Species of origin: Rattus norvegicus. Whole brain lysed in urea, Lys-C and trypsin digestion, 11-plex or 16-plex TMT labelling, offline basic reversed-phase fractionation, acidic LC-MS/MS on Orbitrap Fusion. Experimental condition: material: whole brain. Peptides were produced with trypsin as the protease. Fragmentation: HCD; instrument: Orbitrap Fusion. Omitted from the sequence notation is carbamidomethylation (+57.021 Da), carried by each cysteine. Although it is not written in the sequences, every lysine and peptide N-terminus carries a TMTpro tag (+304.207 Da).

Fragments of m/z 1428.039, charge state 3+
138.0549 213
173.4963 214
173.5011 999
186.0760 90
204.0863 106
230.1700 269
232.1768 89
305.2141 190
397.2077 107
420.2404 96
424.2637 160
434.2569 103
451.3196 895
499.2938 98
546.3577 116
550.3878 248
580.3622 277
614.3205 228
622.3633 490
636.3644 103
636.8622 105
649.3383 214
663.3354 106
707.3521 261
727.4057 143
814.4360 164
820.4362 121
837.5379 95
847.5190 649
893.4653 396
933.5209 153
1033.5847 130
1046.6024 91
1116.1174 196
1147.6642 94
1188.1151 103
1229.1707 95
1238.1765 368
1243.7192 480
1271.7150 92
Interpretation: GHDLSPLASDILTNTSGTM[Oxidation]DEGDDYLPPTTPAVEK
Estimated confidence: highly likely
Other possibilities: none in contention
Chemical formula: C172[13C]14H295N41[15N]4O67S; Matched intensity: 45%; Bonds covered: 9 of 34; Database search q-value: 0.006; Taxon: Rattus norvegicus; Neutral mass: 4281.095 Da
Identified fragments: y1+ 451.3196, y5+ 847.5190, y9++ 622.3633, y9+ 1243.7192, y2+ 580.3622, b3+ 614.3205, b10++ 649.3383, whole tag 305.2141, b5+ 814.4360, y5++ 424.2637, b4+ 727.4057, int(PPTT) 397.2077, b2+ 499.2938